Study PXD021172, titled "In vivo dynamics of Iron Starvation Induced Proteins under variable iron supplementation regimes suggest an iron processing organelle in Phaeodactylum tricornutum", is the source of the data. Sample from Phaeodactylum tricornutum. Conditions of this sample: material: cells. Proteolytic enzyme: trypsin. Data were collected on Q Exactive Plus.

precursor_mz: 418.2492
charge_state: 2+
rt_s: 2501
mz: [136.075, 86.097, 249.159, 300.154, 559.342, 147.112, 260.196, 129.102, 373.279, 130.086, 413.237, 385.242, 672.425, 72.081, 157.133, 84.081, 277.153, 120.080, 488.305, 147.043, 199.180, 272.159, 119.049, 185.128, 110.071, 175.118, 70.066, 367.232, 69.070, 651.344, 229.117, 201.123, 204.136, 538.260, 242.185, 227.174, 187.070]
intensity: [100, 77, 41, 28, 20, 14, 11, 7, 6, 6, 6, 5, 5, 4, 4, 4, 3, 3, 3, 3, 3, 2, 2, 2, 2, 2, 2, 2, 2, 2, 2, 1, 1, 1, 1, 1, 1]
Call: YIADLIK (secure, 99%)
Calculated monoisotopic mass: 834.4851 Da | Intensity explained: 92% | Backbone bonds with an ion: 6 of 6 | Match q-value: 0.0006 | Organism: Phaeodactylum tricornutum | Order not fixed by the main ion series: none
Fragment ions: immonium K-NH3 = 84.081 | immonium L/I = 86.097 | y1-H2O = 129.102 | y1-NH3 = 130.086 | immonium Y = 136.075 | y1 = 147.112 | int. IA-CO = 157.133 | int. IA = 185.128 | int. AD = 187.070 | int. LI-CO = 199.180 | int. DL-CO = 201.123 | int. LI = 227.174 | int. DL = 229.117 | y2-H2O = 242.185 | a2 = 249.159 | y2 = 260.196 | b2 = 277.153 | int. IAD = 300.154 | y3 = 373.279 | int. IADL = 413.237 | y4 = 488.305 | y5 = 559.342 | y6 = 672.425